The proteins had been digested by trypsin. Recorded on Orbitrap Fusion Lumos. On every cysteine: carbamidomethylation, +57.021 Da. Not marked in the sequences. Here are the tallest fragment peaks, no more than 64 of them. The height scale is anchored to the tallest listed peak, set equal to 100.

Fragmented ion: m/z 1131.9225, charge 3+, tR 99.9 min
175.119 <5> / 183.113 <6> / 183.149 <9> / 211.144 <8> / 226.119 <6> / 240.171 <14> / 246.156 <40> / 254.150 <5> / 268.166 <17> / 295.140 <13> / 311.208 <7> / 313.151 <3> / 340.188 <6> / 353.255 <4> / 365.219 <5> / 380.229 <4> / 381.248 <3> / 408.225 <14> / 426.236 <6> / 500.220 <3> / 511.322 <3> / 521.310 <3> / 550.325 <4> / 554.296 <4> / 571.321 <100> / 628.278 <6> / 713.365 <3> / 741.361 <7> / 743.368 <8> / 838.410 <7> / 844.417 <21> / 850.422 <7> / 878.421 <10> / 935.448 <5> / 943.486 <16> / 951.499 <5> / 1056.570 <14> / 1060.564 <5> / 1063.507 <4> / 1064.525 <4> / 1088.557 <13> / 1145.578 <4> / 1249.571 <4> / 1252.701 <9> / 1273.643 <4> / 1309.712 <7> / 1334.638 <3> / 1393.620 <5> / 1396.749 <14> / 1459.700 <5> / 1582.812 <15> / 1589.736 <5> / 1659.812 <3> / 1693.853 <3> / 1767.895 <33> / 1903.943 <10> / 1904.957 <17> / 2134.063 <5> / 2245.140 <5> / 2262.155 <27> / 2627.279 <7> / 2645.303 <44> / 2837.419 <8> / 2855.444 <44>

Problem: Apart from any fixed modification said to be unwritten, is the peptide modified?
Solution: Negative.

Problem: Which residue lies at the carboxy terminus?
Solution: Arginine, symbol R.

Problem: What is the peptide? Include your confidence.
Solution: ISAPGIPLPLECQLHGQGESGPVLVTGDPIDAR (prob. 99%)

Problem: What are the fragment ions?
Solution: y1 = 175.119; b2-H2O = 183.113; int(IP-CO) = 183.149; int(IP) = 211.144; int(APG) = 226.119; y2 = 246.156; b3-H2O = 254.150; int(PGI) = 268.166; int(SAPG) = 313.151; int(PLE) = 340.188; int(PGIP) = 365.219; int(GIPL) = 381.248; b5-H2O = 408.225; b5 = 426.236; int(PLEC) = 500.220; b6-H2O = 521.310; int(PLPLE) = 550.325; y5-NH3 = 554.296; y5 = 571.321; int(PLECQ) = 628.278; int(PLECQL) = 741.361; y7 = 743.368; y8 = 844.417; y9 = 943.486; y10 = 1056.570; y12 = 1252.701; y13 = 1309.712; y14 = 1396.749; y16 = 1582.812; y17-NH3 = 1693.853; y18 = 1767.895; y19 = 1904.957; y25-H2O = 2627.279; y25 = 2645.303; y27-H2O = 2837.419; y27 = 2855.444

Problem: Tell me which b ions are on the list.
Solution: b5.

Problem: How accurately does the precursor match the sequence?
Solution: From the calculated m/z, 1131.9206, an error of +1.7 ppm follows.